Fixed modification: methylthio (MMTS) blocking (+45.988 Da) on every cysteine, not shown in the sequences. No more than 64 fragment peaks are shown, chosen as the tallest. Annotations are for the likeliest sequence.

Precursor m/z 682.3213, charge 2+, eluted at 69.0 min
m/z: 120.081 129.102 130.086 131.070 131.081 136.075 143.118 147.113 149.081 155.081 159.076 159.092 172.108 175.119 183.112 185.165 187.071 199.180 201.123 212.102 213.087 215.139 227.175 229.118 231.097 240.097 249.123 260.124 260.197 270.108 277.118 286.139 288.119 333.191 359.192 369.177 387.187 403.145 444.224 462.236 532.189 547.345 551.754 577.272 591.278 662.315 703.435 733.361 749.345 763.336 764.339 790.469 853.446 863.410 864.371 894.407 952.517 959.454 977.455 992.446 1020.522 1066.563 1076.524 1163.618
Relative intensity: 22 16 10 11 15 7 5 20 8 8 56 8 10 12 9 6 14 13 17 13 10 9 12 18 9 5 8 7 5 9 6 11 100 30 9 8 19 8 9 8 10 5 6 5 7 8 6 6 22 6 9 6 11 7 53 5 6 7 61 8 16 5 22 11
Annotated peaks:
147.113,y1 +K
333.191,y2 +W
462.236,y3 +E
591.278,y4 +E
662.315,y5 +A
749.345,y6 +S
864.371,y7 +D
977.455,y8 +I
1076.524,y9 +V
159.076,b2 +TG
288.119,b3 +E
387.187,b4 +V
129.102,y1-18
130.086,y1-17
444.224,y3-18
959.454,y8-18
270.108,b3-18
369.177,b4-18
131.081,a2
260.124,a3
359.192,a4
187.071,internal-GE
201.123,internal-EV-28
229.118,internal-EV
286.139,internal-GEV
403.145,internal-DSAE
159.092,immonium W
Proposed peptide: TGEVIDSAEEWK
Confidence: near certain, 99%
Formula: C59H90N14O23
Calculated mass: 1362.6303 Da
Explained intensity: 64%
Neutral mass: 1362.628 Da

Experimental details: Sample: Marchantia polymorpha. Enzyme used for proteolysis: trypsin. Which instrument and fragmentation? Orbitrap Exploris 480 and HCD.